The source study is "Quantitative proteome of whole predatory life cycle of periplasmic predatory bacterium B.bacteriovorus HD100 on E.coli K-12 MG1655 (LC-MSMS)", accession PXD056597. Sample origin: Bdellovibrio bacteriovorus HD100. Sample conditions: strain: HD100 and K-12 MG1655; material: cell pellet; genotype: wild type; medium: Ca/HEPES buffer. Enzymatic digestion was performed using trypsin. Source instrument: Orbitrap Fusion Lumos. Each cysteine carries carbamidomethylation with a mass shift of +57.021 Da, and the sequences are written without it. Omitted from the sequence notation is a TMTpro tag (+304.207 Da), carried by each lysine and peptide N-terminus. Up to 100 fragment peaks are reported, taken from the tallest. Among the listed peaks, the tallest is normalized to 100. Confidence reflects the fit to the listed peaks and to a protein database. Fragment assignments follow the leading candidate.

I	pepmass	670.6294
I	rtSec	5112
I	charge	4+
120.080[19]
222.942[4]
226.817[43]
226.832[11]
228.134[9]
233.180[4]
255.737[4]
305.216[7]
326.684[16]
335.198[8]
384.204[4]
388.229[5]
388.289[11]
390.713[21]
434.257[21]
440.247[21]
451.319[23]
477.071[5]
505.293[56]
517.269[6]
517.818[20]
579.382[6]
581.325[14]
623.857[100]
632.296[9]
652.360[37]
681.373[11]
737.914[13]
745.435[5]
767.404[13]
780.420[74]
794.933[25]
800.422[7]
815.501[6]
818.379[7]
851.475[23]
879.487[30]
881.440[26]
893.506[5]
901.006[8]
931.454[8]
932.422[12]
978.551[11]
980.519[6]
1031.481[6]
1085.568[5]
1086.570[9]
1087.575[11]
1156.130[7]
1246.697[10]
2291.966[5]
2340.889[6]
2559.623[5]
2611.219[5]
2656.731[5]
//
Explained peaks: y6²⁺ = 517.82; y8 +PD = 1246.70; y8²⁺ = 623.86; y9²⁺ +D = 681.37; y10²⁺ +L = 737.91; y11²⁺ +N = 794.93; y12²⁺ +L = 851.48; y13²⁺ +V = 901.01; b1 +E = 434.26; b2 +A = 505.29; b3 +F = 652.36; b4 +Q = 780.42; b5 +V = 879.49; b6 +V = 978.55; internal-QV = 228.13; immonium F = 120.08; intact tag = 305.22
What it could be:
  EAFQVVLNLDPDNELAKR (prob. 0.99)
Modified residues: only the fixed ones
Error: -0.1 ppm
Share of listed intensity explained: 56%
Protein match: FHA domain-containing protein (Bd0473, Q6MQJ3)
Location: 299-316
Neutral mass: 2678.488 Da
Residues whose order the peaks leave open: P11-D12, N13-R18